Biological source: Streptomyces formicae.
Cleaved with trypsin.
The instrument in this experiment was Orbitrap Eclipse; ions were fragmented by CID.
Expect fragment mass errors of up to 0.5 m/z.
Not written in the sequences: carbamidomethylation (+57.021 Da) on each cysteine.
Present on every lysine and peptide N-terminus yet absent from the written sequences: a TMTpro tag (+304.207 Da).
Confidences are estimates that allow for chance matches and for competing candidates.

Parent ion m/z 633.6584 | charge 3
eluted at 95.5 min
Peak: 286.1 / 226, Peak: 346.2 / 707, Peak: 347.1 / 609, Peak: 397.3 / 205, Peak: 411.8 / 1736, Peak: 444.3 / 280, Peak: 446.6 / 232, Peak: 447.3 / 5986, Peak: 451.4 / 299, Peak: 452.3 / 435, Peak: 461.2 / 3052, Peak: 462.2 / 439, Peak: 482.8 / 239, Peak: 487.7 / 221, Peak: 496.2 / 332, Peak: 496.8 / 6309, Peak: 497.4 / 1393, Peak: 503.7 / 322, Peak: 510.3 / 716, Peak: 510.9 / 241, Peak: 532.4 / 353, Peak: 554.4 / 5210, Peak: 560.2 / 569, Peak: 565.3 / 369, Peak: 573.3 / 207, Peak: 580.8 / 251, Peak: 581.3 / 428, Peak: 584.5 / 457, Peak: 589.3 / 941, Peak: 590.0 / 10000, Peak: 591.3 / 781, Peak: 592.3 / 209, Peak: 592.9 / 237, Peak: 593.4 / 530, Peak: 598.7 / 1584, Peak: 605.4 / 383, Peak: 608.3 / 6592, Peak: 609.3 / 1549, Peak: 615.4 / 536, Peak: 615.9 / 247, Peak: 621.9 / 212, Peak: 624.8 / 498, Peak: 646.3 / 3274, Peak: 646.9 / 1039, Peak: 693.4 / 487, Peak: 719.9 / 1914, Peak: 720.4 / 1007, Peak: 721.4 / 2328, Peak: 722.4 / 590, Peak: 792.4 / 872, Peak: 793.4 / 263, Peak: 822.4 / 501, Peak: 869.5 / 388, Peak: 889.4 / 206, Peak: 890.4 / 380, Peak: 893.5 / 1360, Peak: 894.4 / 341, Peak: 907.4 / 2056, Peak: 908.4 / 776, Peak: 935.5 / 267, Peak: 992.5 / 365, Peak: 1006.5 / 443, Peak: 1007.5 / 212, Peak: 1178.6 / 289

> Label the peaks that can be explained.
346.2 → y3 +NGR
461.2 → y4 +D
608.3 → y5 +F
721.4 → y6 +L
792.4 → y7 +A
907.4 → y8 +D
1006.5 → y9 +V
503.7 → y9++
452.3 → b1 +M[Oxidation]
565.3 → b2 +L
693.4 → b3 +Q
822.4 → b4 +E
411.8 → b4++
893.5 → b5 +A
447.3 → b5++
992.5 → b6 +V
496.8 → b6++
554.4 → b7++ +D
1178.6 → b8 +A
590.0 → b8++
646.3 → b9++ +L
719.9 → b10++ +F
591.3 → y5-NH3
889.4 → y8-H2O
890.4 → y8-NH3
462.2 → y4 M+1
592.3 → y5-NH3 M+1
609.3 → y5 M+1
722.4 → y6 M+1
793.4 → y7 M+1
894.4 → b5 M+1
908.4 → y8 M+1
1007.5 → y9 M+1

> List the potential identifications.
M[Oxidation]LQEAVDALFDNGR
Est. probability: 99%